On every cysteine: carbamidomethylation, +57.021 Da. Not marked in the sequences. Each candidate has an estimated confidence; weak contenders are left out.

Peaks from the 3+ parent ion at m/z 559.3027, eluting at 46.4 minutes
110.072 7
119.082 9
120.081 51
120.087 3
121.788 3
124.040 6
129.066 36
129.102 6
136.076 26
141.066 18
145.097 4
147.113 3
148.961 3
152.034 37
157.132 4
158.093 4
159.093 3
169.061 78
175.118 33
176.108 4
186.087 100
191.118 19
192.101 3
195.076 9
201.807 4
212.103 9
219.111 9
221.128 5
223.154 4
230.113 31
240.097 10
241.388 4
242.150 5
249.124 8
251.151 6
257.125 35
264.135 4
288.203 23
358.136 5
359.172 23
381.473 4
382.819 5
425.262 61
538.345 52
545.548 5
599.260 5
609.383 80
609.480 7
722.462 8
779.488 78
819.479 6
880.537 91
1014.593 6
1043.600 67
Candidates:
* GQAFTQYTGLAIHIR - 99%
Mods: none; Formula: C76H118N22O21; Monoisotopic mass: 1674.8842 Da; Precursor mass error: +1.2 ppm; Explained intensity: 80%; Cleavages seen: 11 of 14; Precursor neutral mass: 1674.886 Da; Stretches of unproven order: G1-Q2, F4-Q6
Identified fragments: 186.087: b2, 880.537: y8, 609.383: y5, 779.488: y7, 169.061: b2-17, 1043.600: y9, 425.262: y3, 538.345: y4, 120.081: immonium F, 257.125: b3, 175.118: y1, 230.113: TQ internal, 136.076: immonium Y, 288.203: y2, 191.118: AF-28 internal, 240.097: b3-17, 212.103: TQ-18 internal, 219.111: AF internal, 249.124: FT internal, 722.462: y6, 110.072: immonium H, 251.151: IH internal, 242.150: GLA internal, 221.128: FT-28 internal, 223.154: IH-28 internal, 158.093: a2

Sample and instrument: The biological source of the sample is Homo sapiens. Fragmentation type: HCD.